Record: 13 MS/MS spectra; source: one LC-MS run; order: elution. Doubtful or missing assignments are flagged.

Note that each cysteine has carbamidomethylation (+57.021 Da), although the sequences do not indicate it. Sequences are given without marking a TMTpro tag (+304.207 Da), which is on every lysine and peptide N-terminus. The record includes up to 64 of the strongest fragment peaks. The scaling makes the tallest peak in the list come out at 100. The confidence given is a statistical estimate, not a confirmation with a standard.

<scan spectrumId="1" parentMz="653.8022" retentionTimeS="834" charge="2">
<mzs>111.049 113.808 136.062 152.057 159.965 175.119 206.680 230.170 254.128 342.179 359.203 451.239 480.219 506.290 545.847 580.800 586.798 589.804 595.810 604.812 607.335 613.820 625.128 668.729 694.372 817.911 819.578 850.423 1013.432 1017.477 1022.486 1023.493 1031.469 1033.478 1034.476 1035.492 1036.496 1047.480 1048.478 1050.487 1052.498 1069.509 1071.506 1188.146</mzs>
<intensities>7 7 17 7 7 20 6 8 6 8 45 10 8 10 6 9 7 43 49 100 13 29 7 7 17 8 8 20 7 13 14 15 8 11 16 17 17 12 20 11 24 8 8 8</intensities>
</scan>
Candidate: GGSTSSS[+79.9663]PSR - highly likely; GGSTSS[+79.9663]SPSR - less likely
Monoisotopic mass: 1305.5887 Da
Matched intensity: 33%
Protein match: Delta(14)-sterol reductase LBR (LBR, Q14739)
Fragment assignments (best match): {"175.119": "y1", "359.203": "y3", "506.290": "b3", "607.335": "b4", "694.372": "b5", "342.179": "y3-NH3", "850.423": "b7-H3PO4", "604.812": "prec-H3PO4^2"}

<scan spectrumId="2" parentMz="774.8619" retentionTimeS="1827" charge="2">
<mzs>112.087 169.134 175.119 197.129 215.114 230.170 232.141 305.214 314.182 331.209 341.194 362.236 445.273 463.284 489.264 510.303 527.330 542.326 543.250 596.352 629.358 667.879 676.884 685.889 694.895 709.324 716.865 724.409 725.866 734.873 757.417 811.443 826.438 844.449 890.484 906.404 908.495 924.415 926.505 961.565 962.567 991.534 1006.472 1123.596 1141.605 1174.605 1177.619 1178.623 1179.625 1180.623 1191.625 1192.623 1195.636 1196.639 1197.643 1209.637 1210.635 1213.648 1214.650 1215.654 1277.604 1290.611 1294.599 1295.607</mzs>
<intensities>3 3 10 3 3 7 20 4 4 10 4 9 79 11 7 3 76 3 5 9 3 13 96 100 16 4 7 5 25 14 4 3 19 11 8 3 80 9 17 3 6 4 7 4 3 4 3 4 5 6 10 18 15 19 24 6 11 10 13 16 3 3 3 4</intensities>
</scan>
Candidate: GT[+79.9663]PSQS[+79.9663]PVVGR - almost certain
Monoisotopic mass: 1547.7071 Da
Matched intensity: 42%
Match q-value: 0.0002
Protein match: Arf-GAP domain and FG repeat-containing protein 1 (AGFG1, P52594)
Fragment assignments: {"175.119": "y1", "232.141": "y2", "331.209": "y3", "527.330": "y5", "1006.472": "y9", "362.236": "b1", "543.250": "b2", "215.114": "y2-NH3", "314.182": "y3-NH3", "510.303": "y5-NH3", "596.352": "y6-H3PO4", "724.409": "y7-H3PO4", "811.443": "y8-H3PO4", "908.495": "y9-H3PO4", "445.273": "b2-H3PO4", "542.326": "b3-H3PO4", "629.358": "b4-H3PO4", "709.324": "b4-H2O", "757.417": "b5-H3PO4", "924.415": "b6-H3PO4", "725.866": "prec-H3PO4^2", "169.134": "PV-CO internal", "197.129": "PV internal", "112.087": "Imm-R-NH3", "305.214": "cleaved tag"}

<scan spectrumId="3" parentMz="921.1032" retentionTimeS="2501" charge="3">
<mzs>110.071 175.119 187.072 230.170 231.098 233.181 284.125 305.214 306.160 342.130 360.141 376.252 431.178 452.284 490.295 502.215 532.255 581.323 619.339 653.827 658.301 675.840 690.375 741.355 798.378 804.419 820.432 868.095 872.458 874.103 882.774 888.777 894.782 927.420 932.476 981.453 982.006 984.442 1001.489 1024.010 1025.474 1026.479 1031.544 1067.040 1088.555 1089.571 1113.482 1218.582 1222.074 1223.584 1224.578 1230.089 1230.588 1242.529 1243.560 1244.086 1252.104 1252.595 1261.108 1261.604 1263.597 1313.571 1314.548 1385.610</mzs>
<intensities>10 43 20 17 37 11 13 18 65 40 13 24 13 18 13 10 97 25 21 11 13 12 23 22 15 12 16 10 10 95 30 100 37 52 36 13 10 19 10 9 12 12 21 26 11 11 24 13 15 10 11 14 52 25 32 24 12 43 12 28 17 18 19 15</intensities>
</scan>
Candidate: ANEAGGQVGPEAPRPPETS[+79.9663]PEMR - highly likely; ANEAGGQVGPEAPRPPET[+79.9663]SPEMR - less likely
Monoisotopic mass: 2760.2863 Da
Matched intensity: 27%
Protein match: EH domain-binding protein 1-like protein 1 (EHBP1L1, Q8N3D4)
Fragment assignments (best match): {"175.119": "y1", "306.160": "y2", "532.255": "y4", "376.252": "b1", "490.295": "b2", "619.339": "b3", "690.375": "b4", "804.419": "b6", "932.476": "b7", "1031.544": "b8", "1025.474": "y9-H3PO4", "284.125": "GPE internal", "305.214": "cleaved tag", "1026.479": "y9-H3PO4 M+1"}

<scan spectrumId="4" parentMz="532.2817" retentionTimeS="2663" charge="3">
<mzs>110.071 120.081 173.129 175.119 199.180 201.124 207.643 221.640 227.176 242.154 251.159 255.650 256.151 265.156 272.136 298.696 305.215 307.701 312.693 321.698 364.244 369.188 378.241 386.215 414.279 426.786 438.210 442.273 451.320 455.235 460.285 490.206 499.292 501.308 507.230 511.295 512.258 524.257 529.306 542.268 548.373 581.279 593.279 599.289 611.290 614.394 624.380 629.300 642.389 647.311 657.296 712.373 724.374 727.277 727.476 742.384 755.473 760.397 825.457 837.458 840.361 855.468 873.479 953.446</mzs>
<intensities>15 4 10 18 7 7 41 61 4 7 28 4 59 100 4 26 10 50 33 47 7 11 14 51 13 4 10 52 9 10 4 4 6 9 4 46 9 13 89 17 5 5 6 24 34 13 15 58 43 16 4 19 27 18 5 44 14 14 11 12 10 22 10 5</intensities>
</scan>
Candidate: HSLLLSSS[+79.9663]PNR - highly likely
Monoisotopic mass: 1593.8201 Da
Matched intensity: 69%
Fragment assignments: {"175.119": "y1", "386.215": "y3", "727.277": "y6", "840.361": "y7", "953.446": "y8", "442.273": "b1", "221.640": "b1^2", "529.306": "b2", "265.156": "b2^2", "642.389": "b3", "321.698": "b3^2", "755.473": "b4", "378.241": "b4^2", "272.136": "y2-NH3", "369.188": "y3-NH3", "455.235": "y4-H3PO4", "542.268": "y5-H3PO4", "629.300": "y6-H3PO4", "742.384": "y7-H3PO4", "855.468": "y8-H3PO4", "511.295": "b2-H2O", "256.151": "b2-H2O^2", "624.380": "b3-H2O", "312.693": "b3-H2O^2", "414.279": "a1", "501.308": "a2", "614.394": "a3", "727.476": "a4", "173.129": "SL-CO internal", "199.180": "LL-CO internal", "201.124": "SL internal", "227.176": "LL internal", "110.071": "Imm-H", "305.215": "cleaved tag"}

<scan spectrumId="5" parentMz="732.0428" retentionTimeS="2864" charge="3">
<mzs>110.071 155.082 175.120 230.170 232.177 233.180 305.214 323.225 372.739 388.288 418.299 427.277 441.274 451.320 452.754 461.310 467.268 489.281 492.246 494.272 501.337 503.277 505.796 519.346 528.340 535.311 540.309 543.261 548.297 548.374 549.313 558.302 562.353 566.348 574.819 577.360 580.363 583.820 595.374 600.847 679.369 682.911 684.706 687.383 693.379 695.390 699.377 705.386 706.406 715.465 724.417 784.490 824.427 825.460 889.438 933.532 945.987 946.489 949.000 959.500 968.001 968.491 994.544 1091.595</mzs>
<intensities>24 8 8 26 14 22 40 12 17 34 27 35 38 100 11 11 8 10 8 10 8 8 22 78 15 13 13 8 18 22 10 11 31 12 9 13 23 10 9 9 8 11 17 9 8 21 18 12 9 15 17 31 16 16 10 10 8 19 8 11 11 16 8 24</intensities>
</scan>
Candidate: RLTS[+79.9663]CTPGLEDEK - more likely than not; RLT[+79.9663]SCTPGLEDEK - less likely
Protein match: Nesprin-2 (SYNE2, Q8WXH0)
Fragment assignments (best match): {"451.320": "y1", "580.363": "y2", "695.390": "y3", "824.427": "y4", "994.544": "y6", "1091.595": "y7", "461.310": "b1", "562.353": "y2-H2O", "372.739": "b4-H3PO4^2", "452.754": "b5-H3PO4^2", "503.277": "b6-H3PO4^2", "543.261": "b6-H2O^2", "699.377": "prec-H3PO4^3", "305.214": "cleaved tag"}

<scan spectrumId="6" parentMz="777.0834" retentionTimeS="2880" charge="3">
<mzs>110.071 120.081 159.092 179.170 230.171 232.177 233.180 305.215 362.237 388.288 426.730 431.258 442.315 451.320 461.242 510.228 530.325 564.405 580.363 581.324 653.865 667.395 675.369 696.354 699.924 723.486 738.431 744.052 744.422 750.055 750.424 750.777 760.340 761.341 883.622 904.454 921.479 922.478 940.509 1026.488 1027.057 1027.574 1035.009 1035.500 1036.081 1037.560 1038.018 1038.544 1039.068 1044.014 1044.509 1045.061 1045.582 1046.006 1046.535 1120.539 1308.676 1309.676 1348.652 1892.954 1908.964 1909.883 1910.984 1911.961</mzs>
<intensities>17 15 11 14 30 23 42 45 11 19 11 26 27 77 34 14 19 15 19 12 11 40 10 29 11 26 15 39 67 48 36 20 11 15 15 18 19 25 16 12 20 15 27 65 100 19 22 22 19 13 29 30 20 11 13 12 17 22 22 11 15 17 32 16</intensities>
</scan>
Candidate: GS[+79.9663]VSSEASELDKK - highly likely
Monoisotopic mass: 2328.2396 Da
Matched intensity: 21%
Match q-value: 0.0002
Protein match: E3 ubiquitin-protein ligase DTX3L (DTX3L, Q8TDB6)
Fragment assignments: {"451.320": "y1", "883.622": "y2", "442.315": "y2^2", "699.924": "y7^2", "362.237": "b1", "431.258": "b2-H3PO4", "530.325": "b3-H3PO4", "1120.539": "b9-H3PO4", "1348.652": "b11-H3PO4", "744.422": "prec-H3PO4^3", "305.215": "cleaved tag"}

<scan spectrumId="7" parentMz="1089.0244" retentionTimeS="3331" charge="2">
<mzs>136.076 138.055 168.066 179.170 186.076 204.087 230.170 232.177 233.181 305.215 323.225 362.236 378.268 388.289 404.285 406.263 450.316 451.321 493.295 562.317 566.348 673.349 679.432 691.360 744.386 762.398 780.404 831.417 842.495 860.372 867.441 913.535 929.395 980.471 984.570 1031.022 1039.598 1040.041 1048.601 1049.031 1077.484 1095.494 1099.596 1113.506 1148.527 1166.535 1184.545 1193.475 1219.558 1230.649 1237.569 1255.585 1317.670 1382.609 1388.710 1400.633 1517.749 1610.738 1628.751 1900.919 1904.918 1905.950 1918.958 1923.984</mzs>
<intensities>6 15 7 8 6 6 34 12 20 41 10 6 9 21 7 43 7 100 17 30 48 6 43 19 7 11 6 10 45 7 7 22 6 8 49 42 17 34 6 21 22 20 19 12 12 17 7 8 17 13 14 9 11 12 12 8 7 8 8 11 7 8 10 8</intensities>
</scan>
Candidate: TSS[+79.9663]EASMDAAYLDK - almost certain
Monoisotopic mass: 2176.0256 Da
Matched intensity: 61%
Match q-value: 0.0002
Protein match: ORC ubiquitin ligase 1 (OBI1, Q5W0B1)
Fragment assignments: {"451.321": "y1", "566.348": "y2", "679.432": "y3", "842.495": "y4", "913.535": "y5", "984.570": "y6", "1099.596": "y7", "1230.649": "y8", "1317.670": "y9", "1388.710": "y10", "1517.749": "y11", "406.263": "b1", "493.295": "b2", "860.372": "b5", "1193.475": "b8", "562.317": "b3-H3PO4", "691.360": "b4-H3PO4", "762.398": "b5-H3PO4", "929.395": "b6-H2O", "980.471": "b7-H3PO4", "1095.494": "b8-H3PO4", "1166.535": "b9-H3PO4", "1237.569": "b10-H3PO4", "1400.633": "b11-H3PO4", "1628.751": "b13-H3PO4", "378.268": "a1", "1040.041": "prec-H3PO4^2", "136.076": "Imm-Y", "305.215": "cleaved tag"}

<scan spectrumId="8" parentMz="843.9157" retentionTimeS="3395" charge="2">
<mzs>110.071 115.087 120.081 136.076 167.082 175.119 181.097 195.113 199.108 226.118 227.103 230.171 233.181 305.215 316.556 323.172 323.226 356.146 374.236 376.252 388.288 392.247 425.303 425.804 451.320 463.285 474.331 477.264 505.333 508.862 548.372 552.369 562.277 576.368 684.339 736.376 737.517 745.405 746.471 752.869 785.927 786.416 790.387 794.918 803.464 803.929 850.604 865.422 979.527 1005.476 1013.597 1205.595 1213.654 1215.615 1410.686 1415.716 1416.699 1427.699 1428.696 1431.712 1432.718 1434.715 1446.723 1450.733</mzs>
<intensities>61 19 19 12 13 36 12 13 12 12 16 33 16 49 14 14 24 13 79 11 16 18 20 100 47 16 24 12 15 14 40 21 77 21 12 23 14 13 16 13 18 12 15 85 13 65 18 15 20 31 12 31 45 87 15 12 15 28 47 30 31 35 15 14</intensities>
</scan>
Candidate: S[+79.9663]PISQLDCLNR - almost certain
Monoisotopic mass: 1685.8133 Da
Matched intensity: 22%
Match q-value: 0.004
Protein match: Transducin-like enhancer protein 3 (TLE3, Q04726)
Fragment assignments: {"175.119": "y1", "562.277": "y4", "790.387": "y6", "1005.476": "y8", "1215.615": "y10", "794.918": "prec-H3PO4^2", "305.215": "cleaved tag"}

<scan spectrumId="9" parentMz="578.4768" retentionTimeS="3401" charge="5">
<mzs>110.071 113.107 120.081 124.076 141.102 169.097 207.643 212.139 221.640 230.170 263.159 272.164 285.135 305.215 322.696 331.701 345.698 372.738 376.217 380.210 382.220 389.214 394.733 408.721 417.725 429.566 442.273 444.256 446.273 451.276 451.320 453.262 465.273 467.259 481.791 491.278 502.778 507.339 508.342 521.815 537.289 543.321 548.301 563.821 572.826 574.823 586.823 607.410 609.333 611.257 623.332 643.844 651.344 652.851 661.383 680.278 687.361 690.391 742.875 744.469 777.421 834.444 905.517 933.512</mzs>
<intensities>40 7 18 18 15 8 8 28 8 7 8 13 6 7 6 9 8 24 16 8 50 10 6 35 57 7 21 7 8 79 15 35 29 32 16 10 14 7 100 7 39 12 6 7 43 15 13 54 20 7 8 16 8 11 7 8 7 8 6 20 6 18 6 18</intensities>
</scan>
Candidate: HTFSGVAS[+79.9663]VESSS[+79.9663]GEAFHVGK - highly likely; HTFSGVAS[+79.9663]VESS[+79.9663]SGEAFHVGK - less likely
Monoisotopic mass: 2887.3440 Da
Matched intensity: 60%
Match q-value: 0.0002
Protein match: Alpha-2-HS-glycoprotein (AHSG, P12763)
Fragment assignments (best match): {"451.320": "y1", "508.342": "y2", "607.410": "y3", "744.469": "y4", "372.738": "y4^2", "446.273": "y5^2", "481.791": "y6^2", "574.823": "y8^2", "442.273": "b1", "221.640": "b1^2", "543.321": "b2", "272.164": "b2^2", "690.391": "b3", "345.698": "b3^2", "777.421": "b4", "389.214": "b4^2", "834.444": "b5", "417.725": "b5^2", "933.512": "b6", "467.259": "b6^2", "502.778": "b7^2", "609.333": "y9-H3PO4^2", "652.851": "y10-H3PO4^2", "263.159": "b2-H2O^2", "380.210": "b4-H2O^2", "408.721": "b5-H2O^2", "537.289": "b8-H3PO4^2", "586.823": "b9-H3PO4^2", "651.344": "b10-H3PO4^2", "905.517": "a6", "285.135": "FH internal", "110.071": "Imm-H", "120.081": "Imm-F", "305.215": "cleaved tag"}

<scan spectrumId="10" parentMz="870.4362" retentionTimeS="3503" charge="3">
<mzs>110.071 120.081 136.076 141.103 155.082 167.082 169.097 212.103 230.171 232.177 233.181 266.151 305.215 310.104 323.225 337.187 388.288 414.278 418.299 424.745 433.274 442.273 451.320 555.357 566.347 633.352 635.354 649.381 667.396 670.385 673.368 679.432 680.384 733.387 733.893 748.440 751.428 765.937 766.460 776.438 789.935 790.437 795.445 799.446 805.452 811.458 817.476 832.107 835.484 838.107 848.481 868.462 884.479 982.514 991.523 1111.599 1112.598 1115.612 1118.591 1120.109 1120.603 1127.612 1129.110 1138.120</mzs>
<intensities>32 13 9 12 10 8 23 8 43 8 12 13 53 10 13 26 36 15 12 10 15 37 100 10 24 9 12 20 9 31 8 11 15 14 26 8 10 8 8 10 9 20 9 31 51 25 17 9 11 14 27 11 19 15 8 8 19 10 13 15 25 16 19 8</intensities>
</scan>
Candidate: HLDVDLDRQS[+79.9663]LS[+79.9663]SIDK - more likely than not; HLDVDLDRQS[+79.9663]LSS[+79.9663]IDK - less likely
Protein match: Brefeldin A-inhibited guanine nucleotide-exchange protein 2 (ARFGEF2, Q9Y6D5)
Fragment assignments (best match): {"451.320": "y1", "566.347": "y2", "679.432": "y3", "766.460": "y4", "442.273": "b1", "555.357": "b2", "670.385": "b3", "884.479": "b5", "1112.598": "b7", "835.484": "y5-H3PO4", "733.387": "b10-H3PO4^2", "789.935": "b11-H3PO4^2", "414.278": "a1", "110.071": "Imm-H", "305.215": "cleaved tag"}

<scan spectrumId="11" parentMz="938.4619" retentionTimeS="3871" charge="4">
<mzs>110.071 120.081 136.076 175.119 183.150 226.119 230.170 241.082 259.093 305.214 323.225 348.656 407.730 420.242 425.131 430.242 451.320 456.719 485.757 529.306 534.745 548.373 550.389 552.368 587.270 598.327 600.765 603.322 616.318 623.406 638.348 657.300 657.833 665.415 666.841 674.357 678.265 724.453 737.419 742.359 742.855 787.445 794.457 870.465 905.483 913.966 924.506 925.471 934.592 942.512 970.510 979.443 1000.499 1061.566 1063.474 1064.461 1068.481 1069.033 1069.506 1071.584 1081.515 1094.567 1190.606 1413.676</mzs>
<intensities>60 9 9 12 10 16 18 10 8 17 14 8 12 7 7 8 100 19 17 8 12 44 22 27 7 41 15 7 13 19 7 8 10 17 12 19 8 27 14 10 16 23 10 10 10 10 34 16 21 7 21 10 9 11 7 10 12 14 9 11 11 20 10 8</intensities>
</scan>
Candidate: DFAVLEDHTLAHS[+79.9663]LQEQEIEHHLASNVQR - almost certain
Monoisotopic mass: 3749.8124 Da
Matched intensity: 31%
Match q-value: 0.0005
Protein match: Coiled-coil domain-containing protein 50 (CCDC50, Q8IVM0)
Fragment assignments: {"175.119": "y1", "603.322": "y5", "674.357": "y6", "787.445": "y7", "924.506": "y8", "1061.566": "y9", "1190.606": "y10", "420.242": "b1", "638.348": "b3", "737.419": "b4", "1094.567": "b7", "616.318": "b8^2", "666.841": "b9^2", "1000.499": "y17-H3PO4^2", "1069.033": "y18-H3PO4^2", "657.833": "b9-H2O^2", "913.966": "prec-H3PO4^4", "110.071": "Imm-H", "120.081": "Imm-F", "305.214": "cleaved tag"}

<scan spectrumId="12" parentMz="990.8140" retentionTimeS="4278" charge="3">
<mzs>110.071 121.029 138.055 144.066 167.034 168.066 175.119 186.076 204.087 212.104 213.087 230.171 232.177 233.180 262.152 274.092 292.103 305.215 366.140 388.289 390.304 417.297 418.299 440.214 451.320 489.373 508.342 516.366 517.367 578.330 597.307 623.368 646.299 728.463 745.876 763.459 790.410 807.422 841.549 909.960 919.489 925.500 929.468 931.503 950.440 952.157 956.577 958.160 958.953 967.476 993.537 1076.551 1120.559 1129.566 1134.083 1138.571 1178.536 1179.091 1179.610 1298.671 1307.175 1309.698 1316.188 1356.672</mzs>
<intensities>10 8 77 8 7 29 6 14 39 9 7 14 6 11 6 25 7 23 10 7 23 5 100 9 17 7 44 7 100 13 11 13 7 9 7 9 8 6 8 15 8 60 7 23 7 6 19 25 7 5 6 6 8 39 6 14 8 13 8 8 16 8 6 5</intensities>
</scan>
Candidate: IVPNIDAGS[+79.9663]IISDTERS[+79.9663]DDGK - about even; IVPNIDAGSIIS[+79.9663]DTERS[+79.9663]DDGK - less likely; IVPNIDAGS[+79.9663]IISDT[+79.9663]ERSDDGK - less likely
Protein match: Neurobeachin (NBEA, Q8NFP9)
Fragment assignments (best match): {"451.320": "y1", "508.342": "y2", "623.368": "y3", "646.299": "y8^2", "418.299": "b1", "517.367": "b2", "728.463": "b4", "841.549": "b5", "956.577": "b6", "807.422": "y5-H3PO4", "597.307": "y8-H3PO4^2", "958.953": "y15-H3PO4^2", "390.304": "a1", "489.373": "a2", "958.160": "prec-H3PO4^3", "440.214": "PNID internal", "305.215": "cleaved tag"}

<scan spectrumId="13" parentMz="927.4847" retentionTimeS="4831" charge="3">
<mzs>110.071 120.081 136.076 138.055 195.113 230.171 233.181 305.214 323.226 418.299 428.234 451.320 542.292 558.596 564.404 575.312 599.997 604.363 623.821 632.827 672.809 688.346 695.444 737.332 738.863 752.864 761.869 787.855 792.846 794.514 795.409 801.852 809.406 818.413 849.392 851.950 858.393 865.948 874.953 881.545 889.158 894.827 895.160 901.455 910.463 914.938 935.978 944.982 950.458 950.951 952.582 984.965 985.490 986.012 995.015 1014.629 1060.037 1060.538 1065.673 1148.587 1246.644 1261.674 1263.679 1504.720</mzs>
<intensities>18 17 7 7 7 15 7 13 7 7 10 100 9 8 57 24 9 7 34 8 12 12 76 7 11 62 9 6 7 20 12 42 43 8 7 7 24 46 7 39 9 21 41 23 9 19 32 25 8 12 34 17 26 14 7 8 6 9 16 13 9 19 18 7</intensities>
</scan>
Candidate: S[+79.9663]NSGRELTDEEILASVMIK - about even; SNS[+79.9663]GRELTDEEILASVMIK - less likely; SNSGRELT[+79.9663]DEEILASVMIK - less likely
Protein match: WD repeat-containing protein 44 (WDR44, Q5JSH3)
Fragment assignments (best match): {"451.320": "y1", "564.404": "y2", "695.444": "y3", "794.514": "y4", "881.545": "y5", "952.582": "y6", "1065.673": "y7", "672.809": "b9^2", "737.332": "b10^2", "801.852": "b11^2", "858.393": "b12^2", "914.938": "b13^2", "950.458": "b14^2", "575.312": "b3-H3PO4", "1246.644": "b9-H3PO4", "623.821": "b9-H3PO4^2", "688.346": "b10-H3PO4^2", "1504.720": "b11-H3PO4", "752.864": "b11-H3PO4^2", "792.846": "b11-H2O^2", "809.406": "b12-H3PO4^2", "849.392": "b12-H2O^2", "865.948": "b13-H3PO4^2", "944.982": "b15-H3PO4^2", "984.965": "b15-H2O^2", "1060.037": "b17-H3PO4^2", "894.827": "prec-H3PO4^3", "305.214": "cleaved tag", "895.160": "prec-H3PO4^3 M+1", "1060.538": "b17-H3PO4^2 M+1"}

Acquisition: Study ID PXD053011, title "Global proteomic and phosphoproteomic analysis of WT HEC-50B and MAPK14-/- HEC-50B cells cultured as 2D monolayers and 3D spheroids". Biological source: Homo sapiens. The study asks how 3D spheroid culture, which mimics malignant peritoneal effusion, changes the proteome and phosphoproteome of high grade endometrial carcinoma cells, and whether the kinase MAPK14 (p38a) is needed for these changes. Wild type and MAPK14 knockout HEC-50B cells were grown as 2D monolayers or 3D spheroids for 12 days in biological triplicate, then TMTpro 16plex labelled and pooled. These runs are the phosphopeptide-enriched fractions of the pooled plex. Conditions of this sample: strain: HEC-50B; material: cells; time: 12 days culture; extract: phosphopeptides (Fe-NTA enrichment); mixed conditions: wild type and MAPK14 knockout, 2D monolayer and 3D spheroid; fraction: 3. Peptides were generated by digestion with trypsin. Instrument: Orbitrap Exploris 480, HCD.